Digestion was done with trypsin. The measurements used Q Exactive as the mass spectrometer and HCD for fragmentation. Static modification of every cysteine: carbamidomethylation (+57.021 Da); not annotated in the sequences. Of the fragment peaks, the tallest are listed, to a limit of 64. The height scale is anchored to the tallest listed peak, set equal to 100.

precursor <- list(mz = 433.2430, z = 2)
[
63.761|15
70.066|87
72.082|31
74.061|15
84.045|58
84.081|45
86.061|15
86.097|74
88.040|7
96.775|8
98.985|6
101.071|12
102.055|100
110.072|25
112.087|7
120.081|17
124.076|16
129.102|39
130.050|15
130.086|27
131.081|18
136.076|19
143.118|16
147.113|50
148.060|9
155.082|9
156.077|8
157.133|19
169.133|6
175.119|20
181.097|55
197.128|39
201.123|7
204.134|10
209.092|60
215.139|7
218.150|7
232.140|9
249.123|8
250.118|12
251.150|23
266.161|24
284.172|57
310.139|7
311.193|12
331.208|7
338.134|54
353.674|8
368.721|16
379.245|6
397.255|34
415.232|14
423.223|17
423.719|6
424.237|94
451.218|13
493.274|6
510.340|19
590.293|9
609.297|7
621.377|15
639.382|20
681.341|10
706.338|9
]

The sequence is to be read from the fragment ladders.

At charge 2+, a precursor m/z of 433.2430 gives a neutral mass of 864.471 Da.

y ladder from the C-terminus, baseline water + proton = 19.018:
y1 147.113: +128.095 = K
y2 284.172: +137.059 = H
y3 397.255: +113.083 = L/I
y4 510.340: +113.085 = L/I
y5 639.382: +129.042 = E
MH+ minus the last y ion: 226.10 = a gap that could be E + P

Sequence with mass gaps: [226.10]ELLHK. Mass does not tell L from I, so L stands for either.

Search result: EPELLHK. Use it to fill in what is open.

226.10 Da is EP, whose residues add up to 226.095.
Total: 864.471 Da calculated, 864.471 Da from the precursor.

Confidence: confident
Ion assignments: 70.066 P immonium, 84.045 E-18 immonium, 84.081 K-17 immonium, 86.097 L/I immonium, 102.055 a1, 110.072 H immonium, 129.102 y1-18, 130.086 y1-17, 147.113 y1, 209.092 b2-18, 251.150 int(LH), 266.161 y2-18, 284.172 y2, 338.134 b3-18, 368.721 y6(2+), 379.245 y3-18, 397.255 y3, 424.237 p-18(2+), 451.218 b4-18, 493.274 int(ELLH), 510.340 y4, 621.377 y5-18, 639.382 y5